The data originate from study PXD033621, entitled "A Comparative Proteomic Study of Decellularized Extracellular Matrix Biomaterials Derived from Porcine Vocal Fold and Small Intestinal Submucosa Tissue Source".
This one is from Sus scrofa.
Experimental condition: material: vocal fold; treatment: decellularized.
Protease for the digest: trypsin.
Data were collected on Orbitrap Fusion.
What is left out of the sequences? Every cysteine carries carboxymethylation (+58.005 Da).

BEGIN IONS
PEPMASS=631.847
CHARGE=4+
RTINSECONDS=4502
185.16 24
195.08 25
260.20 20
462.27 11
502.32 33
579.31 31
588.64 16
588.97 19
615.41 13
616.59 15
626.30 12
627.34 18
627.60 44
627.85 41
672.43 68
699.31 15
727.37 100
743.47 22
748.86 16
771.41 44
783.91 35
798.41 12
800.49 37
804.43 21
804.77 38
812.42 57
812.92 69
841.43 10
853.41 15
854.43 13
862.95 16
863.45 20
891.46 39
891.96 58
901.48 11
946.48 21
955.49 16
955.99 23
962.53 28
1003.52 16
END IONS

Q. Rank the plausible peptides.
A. IVSRPEELREEDIGTGAGLLEIK [99%]

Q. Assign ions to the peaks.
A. {"b12++": 727.37, "b14++ iso1": 812.92, "y6": 672.43, "b16++ iso1": 891.96, "b14++": 812.42, "y21+++": 771.41, "precursor-H2O++++ iso1": 627.60, "precursor-H2O++++ iso2": 627.85, "b16++": 891.46, "y22+++ iso1": 804.77, "y8": 800.49, "b13++": 783.91, "y4": 502.32, "a2": 185.16, "b18++ iso1": 955.99, "y7": 743.47, "b18-H2O++": 946.48, "y22+++": 804.43, "y2": 260.20, "b15++ iso1": 863.45, "precursor-H2O++++": 627.34, "b18++": 955.49, "b19-NH3++": 1003.52, "b15++": 862.95, "b15-NH3++": 854.43, "y5": 615.41}

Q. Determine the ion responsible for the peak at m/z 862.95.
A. m/z 862.95: b15++, the first 15 residues (IVSRPEELREEDIGT), charge 2+.

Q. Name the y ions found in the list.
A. y2, y4, y5, y6, y7, y8, y21 and y22.